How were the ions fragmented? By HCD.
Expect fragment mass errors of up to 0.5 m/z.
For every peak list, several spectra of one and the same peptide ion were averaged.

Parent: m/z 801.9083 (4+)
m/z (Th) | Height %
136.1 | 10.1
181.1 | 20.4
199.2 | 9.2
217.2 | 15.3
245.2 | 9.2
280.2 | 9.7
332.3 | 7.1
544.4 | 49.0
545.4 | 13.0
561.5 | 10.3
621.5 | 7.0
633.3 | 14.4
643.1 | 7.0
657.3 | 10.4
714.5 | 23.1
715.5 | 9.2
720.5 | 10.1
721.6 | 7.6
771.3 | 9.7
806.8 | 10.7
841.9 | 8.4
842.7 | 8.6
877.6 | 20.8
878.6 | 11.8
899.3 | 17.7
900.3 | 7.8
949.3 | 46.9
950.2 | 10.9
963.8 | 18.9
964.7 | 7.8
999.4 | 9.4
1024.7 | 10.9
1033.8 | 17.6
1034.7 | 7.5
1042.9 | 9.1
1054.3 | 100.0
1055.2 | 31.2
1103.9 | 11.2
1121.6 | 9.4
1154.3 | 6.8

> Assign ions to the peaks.
332.3 y3 +NAK; 544.4 y5 +PD; 714.5 y7 +GI; 877.6 y8 +Y; 1024.7 y9 +F; 1121.6 y10 +P; 561.5 y10^2; 621.5 b6; 720.5 b7 +V; 771.3 b14^2; 806.8 b15^2 +A; 841.9 b16^2 +A; 899.3 b17^2 +N; 963.8 b18^2 +E; 643.1 b18^3; 999.4 b19^2 +A; 1042.9 b20^2 +S; 1033.8 b20-H2O^2; 657.3 b12^2 or y6; 136.1 imm Y; 545.4 y5 iso1; 715.5 y7 iso1; 878.6 y8 iso1

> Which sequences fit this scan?
VLTAVHVFPNPHVEAANEASPFYGIPDNAK
ID confidence: confident

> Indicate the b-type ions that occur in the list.
b6, b7, b14, b15, b16, b17, b18, b19 and b20.

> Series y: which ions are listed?
y3, y5, y7, y8, y9 and y10.

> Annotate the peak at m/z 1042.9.
Peak at m/z 1042.9, assigned b20^2: the first 20 residues (VLTAVHVFPNPHVEAANEAS), charge 2+.